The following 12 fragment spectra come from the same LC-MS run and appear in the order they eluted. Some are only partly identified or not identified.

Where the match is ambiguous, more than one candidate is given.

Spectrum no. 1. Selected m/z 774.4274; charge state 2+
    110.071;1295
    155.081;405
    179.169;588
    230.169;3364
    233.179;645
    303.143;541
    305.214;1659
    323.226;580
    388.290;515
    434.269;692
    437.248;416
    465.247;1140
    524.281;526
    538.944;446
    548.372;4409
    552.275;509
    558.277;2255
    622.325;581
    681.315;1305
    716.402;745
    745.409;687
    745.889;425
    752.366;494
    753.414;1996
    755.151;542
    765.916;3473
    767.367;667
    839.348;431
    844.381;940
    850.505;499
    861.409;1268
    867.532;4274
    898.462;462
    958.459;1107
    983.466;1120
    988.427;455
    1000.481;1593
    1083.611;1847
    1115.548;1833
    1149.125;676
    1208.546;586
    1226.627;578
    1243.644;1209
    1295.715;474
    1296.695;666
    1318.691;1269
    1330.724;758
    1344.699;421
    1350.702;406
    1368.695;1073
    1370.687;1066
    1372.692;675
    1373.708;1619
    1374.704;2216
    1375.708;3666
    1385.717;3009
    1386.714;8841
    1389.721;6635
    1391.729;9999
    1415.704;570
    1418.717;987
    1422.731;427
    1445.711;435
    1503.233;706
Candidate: [TMTpro]-C[Carbamidomethyl]SEYRPK[TMTpro] 90%
PTMs: a TMTpro tag on the N-terminus, carbamidomethylation on C1 and a TMTpro tag on K7
Elemental formula: C55[13C]14H112N14[15N]4O19S
Calculated mass: 1546.8423 Da
Precursor error: -1.3 ppm
Peak assignments: y2 = 548.372 | y4 = 867.532 | precursor-17^2+ = 765.916 | y6 = 1083.611 | cleaved tag = 305.214 | b5 = 1000.481 | b3 = 681.315 | b1 = 465.247 | b5-17 = 983.466 | b4 = 844.381 | y4^2+ = 434.269 | a2 = 524.281 | b2 = 552.275 | y4-17 = 850.505 | a1 = 437.248

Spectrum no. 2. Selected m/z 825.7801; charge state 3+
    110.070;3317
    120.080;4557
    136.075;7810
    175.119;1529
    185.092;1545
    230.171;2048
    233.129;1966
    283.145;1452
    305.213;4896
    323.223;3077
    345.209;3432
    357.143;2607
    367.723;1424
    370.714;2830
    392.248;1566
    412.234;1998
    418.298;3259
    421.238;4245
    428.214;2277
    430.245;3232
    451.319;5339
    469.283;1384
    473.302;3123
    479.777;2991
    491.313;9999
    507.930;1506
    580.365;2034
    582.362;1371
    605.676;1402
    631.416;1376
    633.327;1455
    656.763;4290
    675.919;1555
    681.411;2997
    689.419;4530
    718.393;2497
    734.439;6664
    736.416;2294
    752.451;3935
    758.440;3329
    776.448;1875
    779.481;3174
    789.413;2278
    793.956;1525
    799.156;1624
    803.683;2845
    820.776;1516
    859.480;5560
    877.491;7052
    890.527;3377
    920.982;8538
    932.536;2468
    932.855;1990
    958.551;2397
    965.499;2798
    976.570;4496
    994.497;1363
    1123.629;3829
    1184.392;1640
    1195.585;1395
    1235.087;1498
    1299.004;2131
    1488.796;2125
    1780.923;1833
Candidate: none found

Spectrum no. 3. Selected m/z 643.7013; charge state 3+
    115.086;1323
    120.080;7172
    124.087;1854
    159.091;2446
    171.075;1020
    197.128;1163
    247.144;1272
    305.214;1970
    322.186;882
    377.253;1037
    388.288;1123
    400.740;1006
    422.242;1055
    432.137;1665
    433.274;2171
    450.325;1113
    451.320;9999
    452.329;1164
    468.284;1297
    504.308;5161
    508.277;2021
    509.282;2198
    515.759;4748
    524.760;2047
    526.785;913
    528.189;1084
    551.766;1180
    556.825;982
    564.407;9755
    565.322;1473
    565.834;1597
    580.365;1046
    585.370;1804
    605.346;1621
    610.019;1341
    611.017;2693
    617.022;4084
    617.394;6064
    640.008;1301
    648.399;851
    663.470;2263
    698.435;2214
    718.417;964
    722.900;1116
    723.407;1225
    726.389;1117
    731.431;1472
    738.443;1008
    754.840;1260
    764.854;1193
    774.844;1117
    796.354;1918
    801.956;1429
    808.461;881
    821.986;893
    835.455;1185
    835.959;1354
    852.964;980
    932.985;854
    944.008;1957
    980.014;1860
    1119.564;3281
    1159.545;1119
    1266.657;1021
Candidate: [TMTpro]-AGALNSN[Deamidated]DAFVLK[TMTpro] 95%
PTMs: a TMTpro tag on the N-terminus, deamidation on N7 and a TMTpro tag on K13
Elemental formula: C74[13C]14H143N17[15N]4O26
Calculated mass: 1928.0864 Da
Precursor error: -2.3 ppm
Peak assignments: y1 = 451.320 | y2 = 564.407 | imm(F) = 120.080 | b4 = 617.394 | b3 = 504.308 | b9 = 1119.564 | y3 = 663.470 | b2 = 433.274 | cleaved tag = 305.214 | int(NSN[Deamidated]D) = 432.137 | b5 = 731.431

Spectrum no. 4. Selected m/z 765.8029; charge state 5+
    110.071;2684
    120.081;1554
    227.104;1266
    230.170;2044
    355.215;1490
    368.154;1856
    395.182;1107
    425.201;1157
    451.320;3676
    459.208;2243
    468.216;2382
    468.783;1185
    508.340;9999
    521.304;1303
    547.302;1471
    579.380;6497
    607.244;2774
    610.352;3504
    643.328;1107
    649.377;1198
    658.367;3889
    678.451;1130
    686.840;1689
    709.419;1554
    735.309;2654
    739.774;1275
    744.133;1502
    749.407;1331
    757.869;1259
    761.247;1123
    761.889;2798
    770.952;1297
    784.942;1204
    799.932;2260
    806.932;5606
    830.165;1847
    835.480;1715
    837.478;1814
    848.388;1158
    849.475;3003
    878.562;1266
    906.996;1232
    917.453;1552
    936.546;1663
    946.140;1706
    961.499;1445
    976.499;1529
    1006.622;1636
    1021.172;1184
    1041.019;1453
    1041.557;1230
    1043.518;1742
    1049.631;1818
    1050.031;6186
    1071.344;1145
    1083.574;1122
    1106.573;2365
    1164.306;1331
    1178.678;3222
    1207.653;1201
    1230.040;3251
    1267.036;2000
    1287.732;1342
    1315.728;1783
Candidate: [TMTpro]-FSAVQVLEHPWVNDDGLPENEHQLSVAGK[TMTpro] as its M+1 isotope 99%
PTMs: a TMTpro tag on the N-terminus and a TMTpro tag on K29
Elemental formula: C159[13C]14H265N41[15N]4O52
Calculated mass: 3822.9826 Da
Protein's organism: Homo sapiens
Peak assignments: y2 = 508.340 | y3 = 579.380 | b16^2+ = 1050.031 | y12^2+ = 806.932 | b9^2+ = 658.367 | y1 = 451.320 | b3 = 610.352 | b8 = 1178.678 | b12^2+ = 849.475 | int(PENEH) = 607.244 | imm(H) = 110.071 | int(PENEHQ) = 735.309 | b17^2+ = 1106.573 | b11^2+ = 799.932 | b7 = 1049.631 | b5 = 837.478 | b9 = 1315.728 | b6 = 936.546 | y7 = 1006.622 | imm(F) = 120.081 | b4 = 709.419 | b16-18^2+ = 1041.019 | a9 = 1287.732 | y11-18^2+ = 749.407 | b2-18 = 521.304 | int(PE) = 227.104 | y6 = 878.562 | y4 = 678.451

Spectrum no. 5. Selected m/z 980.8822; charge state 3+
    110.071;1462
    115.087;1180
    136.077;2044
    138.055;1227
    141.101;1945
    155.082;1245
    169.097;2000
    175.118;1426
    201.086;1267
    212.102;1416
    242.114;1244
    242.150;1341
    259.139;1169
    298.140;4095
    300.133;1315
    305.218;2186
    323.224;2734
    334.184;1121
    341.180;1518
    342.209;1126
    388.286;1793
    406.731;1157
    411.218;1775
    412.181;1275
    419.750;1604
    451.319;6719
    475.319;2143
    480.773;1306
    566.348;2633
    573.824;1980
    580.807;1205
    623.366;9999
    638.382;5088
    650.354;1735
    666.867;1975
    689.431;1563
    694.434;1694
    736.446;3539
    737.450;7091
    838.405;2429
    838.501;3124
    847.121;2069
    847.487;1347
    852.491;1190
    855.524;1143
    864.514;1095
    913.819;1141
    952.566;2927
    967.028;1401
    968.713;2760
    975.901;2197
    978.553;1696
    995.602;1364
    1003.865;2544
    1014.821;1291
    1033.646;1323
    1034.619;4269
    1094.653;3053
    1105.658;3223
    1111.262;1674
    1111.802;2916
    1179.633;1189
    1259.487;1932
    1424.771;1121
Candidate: [TMTpro]-GIYVTRVSEGGPAEIAGLQIGDK[TMTpro] as its M+2 isotope 90%
PTMs: a TMTpro tag on the N-terminus and a TMTpro tag on K23
Elemental formula: C118[13C]14H218N30[15N]4O40
Calculated mass: 2937.6421 Da
Protein's organism: Homo sapiens
Peak assignments: y3 = 623.366 | b4 = 737.450 | y1 = 451.319 | b3 = 638.382 | y7 = 1034.619 | int(PAE) = 298.140 | y4 = 736.446 | y8 = 1105.658 | b5 = 838.501 | y2 = 566.348 | b2 = 475.319 | imm(Y) = 136.077 | int(GGP) = 212.102 | y5-17 = 847.487 | int(IAG) = 242.150 | y5 = 864.514

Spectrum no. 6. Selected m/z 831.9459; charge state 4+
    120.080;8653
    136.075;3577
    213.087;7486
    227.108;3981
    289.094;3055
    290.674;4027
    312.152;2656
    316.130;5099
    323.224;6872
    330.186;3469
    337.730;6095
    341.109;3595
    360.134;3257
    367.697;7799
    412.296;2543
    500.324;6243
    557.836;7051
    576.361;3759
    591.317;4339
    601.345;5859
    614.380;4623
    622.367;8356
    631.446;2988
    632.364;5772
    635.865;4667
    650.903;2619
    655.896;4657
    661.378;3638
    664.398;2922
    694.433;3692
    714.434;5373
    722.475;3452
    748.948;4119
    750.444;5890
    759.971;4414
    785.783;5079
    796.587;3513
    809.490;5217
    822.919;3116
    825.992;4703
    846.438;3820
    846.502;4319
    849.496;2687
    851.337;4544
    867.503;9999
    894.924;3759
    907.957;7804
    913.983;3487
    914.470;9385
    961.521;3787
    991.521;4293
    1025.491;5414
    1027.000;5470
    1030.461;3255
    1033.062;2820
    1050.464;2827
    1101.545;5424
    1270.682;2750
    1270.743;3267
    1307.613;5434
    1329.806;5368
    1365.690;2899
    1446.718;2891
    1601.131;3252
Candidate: [TMTpro]-K[TMTpro]YVDLTVSFAPDIDGDEDLPGPPVR as its M+1 isotope 50%
Peak assignments: imm(F) = 120.080 | y6 = 622.367 | b4^2+ = 557.836 | b3^2+ = 500.324 | b7^2+ = 714.434 | b6-18^2+ = 655.896 | b5^2+ = 614.380 | b8-18^2+ = 748.948 | imm(Y) = 136.075

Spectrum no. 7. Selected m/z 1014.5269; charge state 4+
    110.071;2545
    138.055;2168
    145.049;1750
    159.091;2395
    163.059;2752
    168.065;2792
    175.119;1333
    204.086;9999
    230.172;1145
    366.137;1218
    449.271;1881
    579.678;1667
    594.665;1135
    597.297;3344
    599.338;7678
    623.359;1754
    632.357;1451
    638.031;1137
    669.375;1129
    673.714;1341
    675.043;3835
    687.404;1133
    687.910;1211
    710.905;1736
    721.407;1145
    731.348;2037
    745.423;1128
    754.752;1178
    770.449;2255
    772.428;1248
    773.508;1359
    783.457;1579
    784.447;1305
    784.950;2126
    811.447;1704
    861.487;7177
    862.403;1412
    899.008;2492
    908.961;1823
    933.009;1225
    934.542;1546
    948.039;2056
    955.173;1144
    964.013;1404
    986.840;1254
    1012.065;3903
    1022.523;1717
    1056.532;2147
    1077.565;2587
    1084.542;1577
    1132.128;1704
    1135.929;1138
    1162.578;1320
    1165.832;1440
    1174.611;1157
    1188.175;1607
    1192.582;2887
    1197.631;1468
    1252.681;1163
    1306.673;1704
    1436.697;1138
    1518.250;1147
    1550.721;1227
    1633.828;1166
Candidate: [TMTpro]-K[TMTpro]TVC[Carbamidomethyl]IYGHLDVQPAALEDGWDSEPFTLVER as its M+1 isotope 90%
PTMs: a TMTpro tag on the N-terminus, a TMTpro tag on K1 and carbamidomethylation on C4
Elemental formula: C170[13C]14H283N41[15N]4O55S
Calculated mass: 4053.0803 Da
Protein's organism: Homo sapiens
Peak assignments: b10^3+ = 599.338 | y7 = 861.487 | b12^2+ = 1012.065 | b12^3+ = 675.043 | y10 = 1192.582 | y9 = 1077.565 | imm(H) = 110.071 | imm(W) = 159.091 | b8^2+ iso1 = 784.950 | b11^2+ = 948.039 | b16^2+ = 1188.175 | b11^3+ = 632.357 | y1 = 175.119 | b8^2+ = 784.447 | y13 = 1550.721 | b6^2+ iso1 = 687.910 | b15^3+ = 754.752 | b17^2+ = 1252.681 | b6^2+ = 687.404

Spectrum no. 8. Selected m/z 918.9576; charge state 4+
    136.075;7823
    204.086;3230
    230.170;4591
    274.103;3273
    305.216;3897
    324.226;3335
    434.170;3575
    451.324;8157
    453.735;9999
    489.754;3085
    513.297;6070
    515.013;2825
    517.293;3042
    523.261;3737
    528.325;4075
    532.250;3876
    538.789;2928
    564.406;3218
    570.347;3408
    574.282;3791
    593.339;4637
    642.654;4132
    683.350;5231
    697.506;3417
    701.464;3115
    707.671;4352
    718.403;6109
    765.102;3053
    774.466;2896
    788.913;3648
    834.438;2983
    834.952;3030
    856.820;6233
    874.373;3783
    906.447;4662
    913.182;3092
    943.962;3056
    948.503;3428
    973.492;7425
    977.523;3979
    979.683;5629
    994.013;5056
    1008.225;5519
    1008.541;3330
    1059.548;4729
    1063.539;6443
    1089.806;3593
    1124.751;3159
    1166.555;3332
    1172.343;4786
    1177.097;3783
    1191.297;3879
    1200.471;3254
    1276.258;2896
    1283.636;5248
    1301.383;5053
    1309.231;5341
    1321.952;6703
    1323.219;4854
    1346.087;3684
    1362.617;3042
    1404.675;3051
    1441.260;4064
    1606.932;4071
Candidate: [TMTpro]-ELGNMGAVYIAMGDFENAVQC[Carbamidomethyl]HEQHLK[TMTpro] as its M+3 isotope 60%
Peak assignments: y1 = 451.324 | imm(Y) = 136.075 | b4 = 718.403 | y8-18^2+ = 683.350 | b8-17 = 1059.548 | b7 = 977.523 | cleaved tag = 305.216 | y2 = 564.406 | y3 = 701.464 | y11^2+ = 834.438

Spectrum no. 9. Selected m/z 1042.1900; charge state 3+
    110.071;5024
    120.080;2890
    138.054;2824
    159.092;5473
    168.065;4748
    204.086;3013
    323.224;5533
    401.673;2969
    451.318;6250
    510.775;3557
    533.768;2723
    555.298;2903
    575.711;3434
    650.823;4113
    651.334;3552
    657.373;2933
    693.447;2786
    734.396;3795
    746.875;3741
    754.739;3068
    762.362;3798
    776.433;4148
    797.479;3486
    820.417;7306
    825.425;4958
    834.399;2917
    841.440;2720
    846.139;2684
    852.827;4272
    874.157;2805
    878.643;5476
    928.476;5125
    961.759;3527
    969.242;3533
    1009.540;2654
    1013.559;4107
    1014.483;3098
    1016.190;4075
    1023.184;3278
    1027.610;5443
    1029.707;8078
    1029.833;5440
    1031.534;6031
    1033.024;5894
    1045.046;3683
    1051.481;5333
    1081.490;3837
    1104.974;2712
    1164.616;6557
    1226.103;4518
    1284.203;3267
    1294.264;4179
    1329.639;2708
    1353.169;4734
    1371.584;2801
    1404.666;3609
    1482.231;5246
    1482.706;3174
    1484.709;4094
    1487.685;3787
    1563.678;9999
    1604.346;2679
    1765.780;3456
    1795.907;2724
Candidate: [TMTpro]-DFDDGVLGLAWVGAPSGSSGGIC[Carbamidomethyl]EK[TMTpro] + a sodium ion in place of a proton (+21.982 Da) (site open) 30%
Peak assignments: y21^2+ = 1164.616 | y1 = 451.318 | imm(W) = 159.092 | y24^2+ = 1353.169 | y3 = 762.362 | y11 = 1404.666 | imm(F) = 120.080

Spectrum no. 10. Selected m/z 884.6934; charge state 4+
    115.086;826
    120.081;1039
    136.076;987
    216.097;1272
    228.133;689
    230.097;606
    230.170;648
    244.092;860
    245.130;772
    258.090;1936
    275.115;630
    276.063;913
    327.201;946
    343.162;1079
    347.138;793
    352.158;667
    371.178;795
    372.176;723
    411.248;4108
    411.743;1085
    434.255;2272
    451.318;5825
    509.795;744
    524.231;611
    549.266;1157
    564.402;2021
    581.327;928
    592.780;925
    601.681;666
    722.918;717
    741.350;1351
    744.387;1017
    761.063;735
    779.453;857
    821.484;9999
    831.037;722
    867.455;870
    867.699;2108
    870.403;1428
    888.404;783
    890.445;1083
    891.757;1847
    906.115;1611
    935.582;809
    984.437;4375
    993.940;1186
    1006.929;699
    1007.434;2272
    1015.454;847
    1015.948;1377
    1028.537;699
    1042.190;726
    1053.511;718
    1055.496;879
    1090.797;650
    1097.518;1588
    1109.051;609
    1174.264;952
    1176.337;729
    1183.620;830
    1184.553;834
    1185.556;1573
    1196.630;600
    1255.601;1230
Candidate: [TMTpro]-EFC[Carbamidomethyl]ENLSADC[Carbamidomethyl]REN[Deamidated]VIMSQILPC[Carbamidomethyl]IK[TMTpro] 80%; else [TMTpro]-EFC[Carbamidomethyl]ENLSADC[Carbamidomethyl]RENVIMSQ[Deamidated]ILPC[Carbamidomethyl]IK[TMTpro] 5%
Protein's organism: Homo sapiens
Peak assignments, taking the likeliest candidate: y4 = 821.484 | y1 = 451.318 | b5 = 984.437 | y4^2+ = 411.248 | b1 = 434.255 | y2 = 564.402 | int(PC[Carbamidomethyl]) = 258.090 | b6 = 1097.518 | b4 = 870.403 | b14^2+ iso1 = 1015.948 | b3 = 741.350 | int(SQ) = 216.097 | b8 = 1255.601 | imm(F) = 120.081 | b2 = 581.327 | int(DC[Carbamidomethyl]) = 276.063 | int(EN) = 244.092 | b14^2+ = 1015.454 | b7 = 1184.553 | int(MSQ) = 347.138 | int(IM) = 245.130 | y16^3+ = 761.063 | b14-17^2+ = 1006.929 | int(NL) = 228.133 | int(PC[Carbamidomethyl]-28) = 230.097

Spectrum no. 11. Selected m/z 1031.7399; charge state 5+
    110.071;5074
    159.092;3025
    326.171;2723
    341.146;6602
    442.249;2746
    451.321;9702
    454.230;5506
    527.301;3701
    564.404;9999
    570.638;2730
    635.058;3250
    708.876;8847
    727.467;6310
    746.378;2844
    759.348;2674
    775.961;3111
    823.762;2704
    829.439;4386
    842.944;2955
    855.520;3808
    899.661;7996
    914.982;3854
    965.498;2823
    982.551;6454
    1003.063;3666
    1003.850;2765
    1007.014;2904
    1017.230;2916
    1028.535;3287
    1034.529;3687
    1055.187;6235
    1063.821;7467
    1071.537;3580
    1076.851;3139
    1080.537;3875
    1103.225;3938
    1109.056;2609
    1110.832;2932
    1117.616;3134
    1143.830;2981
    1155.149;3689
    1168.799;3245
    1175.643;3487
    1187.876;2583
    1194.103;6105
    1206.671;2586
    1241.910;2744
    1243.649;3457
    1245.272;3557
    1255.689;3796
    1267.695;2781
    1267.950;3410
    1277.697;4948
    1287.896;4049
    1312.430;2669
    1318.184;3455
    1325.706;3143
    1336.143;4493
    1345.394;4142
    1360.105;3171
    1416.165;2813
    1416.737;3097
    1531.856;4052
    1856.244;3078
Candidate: [TMTpro]-VVHQDVAFTDPTLDSTEINVPQDILGIWVDPIDSTYQYIK[TMTpro] as its M+1 isotope 85%; else [TMTpro]-VVHQDVAFTDPTLDSTEINVPQ[Deamidated]DILGIWVDPIDSTYQYIK[TMTpro] 5%
Either deamidation, or the instrument picked a heavier isotope.
PTMs: a TMTpro tag on the N-terminus and a TMTpro tag on K40
Elemental formula: C223[13C]14H364N50[15N]4O73
Calculated mass: 5152.6782 Da
Protein's organism: Homo sapiens
Peak assignments, taking the likeliest candidate: y2 = 564.404 | y1 = 451.321 | b10^2+ = 708.876 | int(PQD) = 341.146 | b6 = 982.551 | y3 = 727.467 | b19^2+ = 1194.103 | int(PQDI) = 454.230 | imm(H) = 110.071 | y19-17^2+ = 1277.697 | y10 = 1531.856 | b17^2+ = 1080.537 | y4 = 855.520 | b7^2+ = 527.301 | b17-18^2+ = 1071.537 | b20^2+ = 1243.649 | y20-18^2+ = 1325.706 | b10 = 1416.737 | imm(W) = 159.092 | b16-18^2+ = 1007.014 | b15^2+ = 965.498 | b5^2+ = 442.249 | int(DPI) = 326.171 | y7 = 1206.671

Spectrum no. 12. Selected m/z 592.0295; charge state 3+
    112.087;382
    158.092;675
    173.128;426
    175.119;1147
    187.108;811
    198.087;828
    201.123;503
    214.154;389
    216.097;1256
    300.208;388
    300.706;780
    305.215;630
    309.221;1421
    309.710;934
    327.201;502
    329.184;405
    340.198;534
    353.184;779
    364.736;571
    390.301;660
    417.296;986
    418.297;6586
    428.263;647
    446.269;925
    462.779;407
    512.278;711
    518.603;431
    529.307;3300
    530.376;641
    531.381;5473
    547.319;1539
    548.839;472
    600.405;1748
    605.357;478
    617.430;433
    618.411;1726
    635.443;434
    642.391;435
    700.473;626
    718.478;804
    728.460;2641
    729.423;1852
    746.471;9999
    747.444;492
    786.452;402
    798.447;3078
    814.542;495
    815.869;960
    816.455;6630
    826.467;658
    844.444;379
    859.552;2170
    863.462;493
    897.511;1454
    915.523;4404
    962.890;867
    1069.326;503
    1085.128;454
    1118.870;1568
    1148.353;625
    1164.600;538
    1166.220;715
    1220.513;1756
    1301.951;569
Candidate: not identified

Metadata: The biological source of the sample is Homo sapiens. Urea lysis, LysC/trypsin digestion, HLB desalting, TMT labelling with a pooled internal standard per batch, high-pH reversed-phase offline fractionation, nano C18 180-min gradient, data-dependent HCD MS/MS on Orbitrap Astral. Experimental condition: run type: fraction series; material: spinal cord tissue; extract: high-pH reversed-phase peptide fraction; fraction: 86. Peptides were generated by digestion with trypsin. Acquired on Orbitrap Astral with HCD.